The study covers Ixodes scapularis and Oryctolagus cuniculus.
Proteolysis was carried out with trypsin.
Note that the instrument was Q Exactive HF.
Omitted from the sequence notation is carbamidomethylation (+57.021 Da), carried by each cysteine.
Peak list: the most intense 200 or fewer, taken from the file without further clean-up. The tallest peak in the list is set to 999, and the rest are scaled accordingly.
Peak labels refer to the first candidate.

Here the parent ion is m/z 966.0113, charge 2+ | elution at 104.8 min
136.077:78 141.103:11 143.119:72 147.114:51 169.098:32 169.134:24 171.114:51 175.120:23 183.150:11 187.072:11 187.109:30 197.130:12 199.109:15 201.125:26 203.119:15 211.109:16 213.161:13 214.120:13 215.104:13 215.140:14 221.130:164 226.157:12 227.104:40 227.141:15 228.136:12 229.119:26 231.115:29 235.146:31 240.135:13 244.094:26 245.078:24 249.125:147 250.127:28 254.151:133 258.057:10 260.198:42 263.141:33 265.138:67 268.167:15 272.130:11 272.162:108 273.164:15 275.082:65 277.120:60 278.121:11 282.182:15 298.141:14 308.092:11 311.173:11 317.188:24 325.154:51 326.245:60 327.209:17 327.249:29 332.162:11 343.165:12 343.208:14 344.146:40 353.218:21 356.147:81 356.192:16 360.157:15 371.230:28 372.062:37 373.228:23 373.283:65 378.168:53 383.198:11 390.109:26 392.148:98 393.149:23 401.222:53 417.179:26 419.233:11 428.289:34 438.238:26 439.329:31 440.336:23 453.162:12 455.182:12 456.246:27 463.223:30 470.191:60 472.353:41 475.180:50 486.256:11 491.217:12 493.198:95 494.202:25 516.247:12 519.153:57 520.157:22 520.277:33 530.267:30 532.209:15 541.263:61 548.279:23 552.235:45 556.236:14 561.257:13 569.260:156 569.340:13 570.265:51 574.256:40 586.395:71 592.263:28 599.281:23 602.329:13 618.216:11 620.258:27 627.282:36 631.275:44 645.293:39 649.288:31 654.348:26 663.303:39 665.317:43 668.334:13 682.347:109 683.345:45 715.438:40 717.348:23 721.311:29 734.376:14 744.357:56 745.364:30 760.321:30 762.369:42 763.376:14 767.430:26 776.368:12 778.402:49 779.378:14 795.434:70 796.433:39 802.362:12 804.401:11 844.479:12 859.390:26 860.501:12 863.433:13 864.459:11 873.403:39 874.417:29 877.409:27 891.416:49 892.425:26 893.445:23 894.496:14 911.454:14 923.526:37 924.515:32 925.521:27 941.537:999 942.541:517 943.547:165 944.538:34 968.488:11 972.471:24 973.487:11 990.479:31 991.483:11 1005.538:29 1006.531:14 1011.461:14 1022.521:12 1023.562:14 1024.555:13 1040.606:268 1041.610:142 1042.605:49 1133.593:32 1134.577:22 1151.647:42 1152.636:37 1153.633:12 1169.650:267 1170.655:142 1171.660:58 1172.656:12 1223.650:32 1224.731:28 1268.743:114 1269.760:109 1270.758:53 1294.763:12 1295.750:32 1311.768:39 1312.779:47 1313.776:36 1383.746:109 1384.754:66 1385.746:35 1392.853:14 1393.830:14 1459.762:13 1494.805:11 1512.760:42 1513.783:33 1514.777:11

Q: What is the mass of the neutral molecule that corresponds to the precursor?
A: The m/z less the proton mass (1.00728), all multiplied by 2, is 1930.008 Da.

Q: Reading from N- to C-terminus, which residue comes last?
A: K, lysine.

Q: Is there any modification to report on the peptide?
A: The answer is no.

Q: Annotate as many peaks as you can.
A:
- 147.114: y1 +K
- 260.198: y2 +L
- 373.283: y3 +L
- 472.353: y4 +V
- 586.395: y5 +N
- 715.438: y6 +E
- 844.479: y7 +E
- 941.537: y8 +P
- 1040.606: y9 +V
- 1169.650: y10 +E
- 1383.746: y12 +DV
- 171.114: b2 +GI
- 272.162: b3 +T
- 419.233: b4 +F
- 548.279: b5 +E
- 663.303: b6 +D
- 762.369: b7 +V
- 891.416: b8 +E
- 990.479: b9 +V
- 923.526: y8-18
- 924.515: y8-17
- 1151.647: y10-18
- 254.151: b3-18
- 401.222: b4-18
- 530.267: b5-18
- 645.293: b6-18
- 744.357: b7-18
- 873.403: b8-18
- 972.471: b9-18
- 143.119: a2
- 520.277: a5
- 734.376: a7
- 169.134: VP-28 internal
- 187.109: DV-28 internal
- 197.130: VP internal
- 199.109: PE-28 internal
- 201.125: VE-28 internal
- 211.109: VE-18 internal
- 213.161: VL internal
- 214.120: NV internal
- 215.104: DV internal
- 215.140: IT internal
- 221.130: TF-28 internal
- 227.104: PE internal
- 229.119: VE internal
- 231.115: TF-18 internal
- 244.094: EN internal
- 245.078: ED internal
- 249.125: TF internal
- 277.120: FE internal
- 325.154: ENV-18 internal
- 326.245: VLL internal
- 343.165: ENV internal
- 344.146: EDV internal
- 356.147: PEE internal
- 360.157: TFE-18 internal
- 378.168: TFE internal
- 392.148: FED internal
- 456.246: ENVL internal
- 470.191: PEEN internal
- 491.217: FEDV internal
- 493.198: TFED internal
- 569.260: PEENV internal
- 682.347: PEENVL internal
- 250.127: TF internal iso1
- 273.164: b3 iso1
- 278.121: FE internal iso1
- 327.249: VLL internal iso1
- 393.149: FED internal iso1
- 494.202: TFED internal iso1
- 570.265: PEENV internal iso1
- 683.345: PEENVL internal iso1
- 745.364: b7-18 iso1
- 763.376: b7 iso1
- 892.425: b8 iso1
- 925.521: y8-17 iso1
- 942.541: y8 iso1
- 943.547: y8 iso2
- 991.483: b9 iso1
- 1041.610: y9 iso1
- 1042.605: y9 iso2
- 1170.655: y10 iso1
- 1171.660: y10 iso2
- 1172.656: y10 iso3
- 1384.754: y12 iso1
- 1385.746: y12 iso2

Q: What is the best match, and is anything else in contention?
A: GITFEDVEVPEENVLLK
Match probability: 99%